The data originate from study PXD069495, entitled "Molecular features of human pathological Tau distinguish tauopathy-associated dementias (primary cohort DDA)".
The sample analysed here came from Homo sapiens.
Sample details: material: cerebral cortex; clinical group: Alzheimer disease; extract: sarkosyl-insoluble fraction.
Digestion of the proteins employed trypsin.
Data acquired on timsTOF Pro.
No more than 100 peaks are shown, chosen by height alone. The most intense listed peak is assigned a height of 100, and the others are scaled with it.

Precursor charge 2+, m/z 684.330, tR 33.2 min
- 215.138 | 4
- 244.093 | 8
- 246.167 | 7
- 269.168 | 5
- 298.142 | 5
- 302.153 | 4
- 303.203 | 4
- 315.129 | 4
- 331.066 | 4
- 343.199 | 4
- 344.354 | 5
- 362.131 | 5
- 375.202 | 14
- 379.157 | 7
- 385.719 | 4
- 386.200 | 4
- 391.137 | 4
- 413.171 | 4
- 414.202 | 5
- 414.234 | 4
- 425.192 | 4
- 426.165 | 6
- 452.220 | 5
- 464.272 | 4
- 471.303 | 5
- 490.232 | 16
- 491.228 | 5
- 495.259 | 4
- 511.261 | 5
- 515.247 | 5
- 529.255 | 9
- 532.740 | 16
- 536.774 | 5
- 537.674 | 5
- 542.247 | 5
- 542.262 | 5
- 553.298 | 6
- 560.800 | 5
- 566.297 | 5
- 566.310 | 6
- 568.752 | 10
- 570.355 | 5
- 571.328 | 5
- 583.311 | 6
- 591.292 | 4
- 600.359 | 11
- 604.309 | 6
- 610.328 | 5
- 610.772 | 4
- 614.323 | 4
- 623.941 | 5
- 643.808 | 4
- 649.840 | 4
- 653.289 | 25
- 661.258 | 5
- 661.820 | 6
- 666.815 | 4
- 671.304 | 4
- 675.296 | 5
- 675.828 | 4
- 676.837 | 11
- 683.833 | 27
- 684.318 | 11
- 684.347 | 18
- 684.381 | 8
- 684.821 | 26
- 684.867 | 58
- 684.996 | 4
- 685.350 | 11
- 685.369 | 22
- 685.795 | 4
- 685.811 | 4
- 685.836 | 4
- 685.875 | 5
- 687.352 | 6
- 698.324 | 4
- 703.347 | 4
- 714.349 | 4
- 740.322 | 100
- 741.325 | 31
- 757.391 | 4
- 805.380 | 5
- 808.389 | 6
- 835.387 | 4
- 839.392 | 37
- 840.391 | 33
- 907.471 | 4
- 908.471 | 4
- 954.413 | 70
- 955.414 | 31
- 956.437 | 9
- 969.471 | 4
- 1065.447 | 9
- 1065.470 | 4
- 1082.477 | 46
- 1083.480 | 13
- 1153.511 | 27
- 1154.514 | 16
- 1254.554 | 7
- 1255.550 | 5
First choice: LTAQDVSYDEAR
Match confidence: 99%
Runners-up: none
Matched intensity: 52% | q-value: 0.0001 | Organism: Homo sapiens | Termini: one end was not made by the enzyme
Peak identities:
215.14  b(2)
244.09  internal QD
315.13  internal AQD
375.20  y(3)
414.23  b(4)
490.23  y(4)
511.26  b(5)-H2O
529.26  b(5)
532.74  y(9)-H2O^2
568.75  y(10)-NH3^2
610.33  b(6)-H2O
653.29  y(5)
698.32  b(7)-NH3
740.32  y(6)
741.33  y(6)+i
839.39  y(7)
840.39  y(7)+i
954.41  y(8)
955.41  y(8)+i
1065.45  y(9)-NH3
1082.48  y(9)
1083.48  y(9)+i
1153.51  y(10)
1154.51  y(10)+i
1254.55  y(11)
1255.55  y(11)+i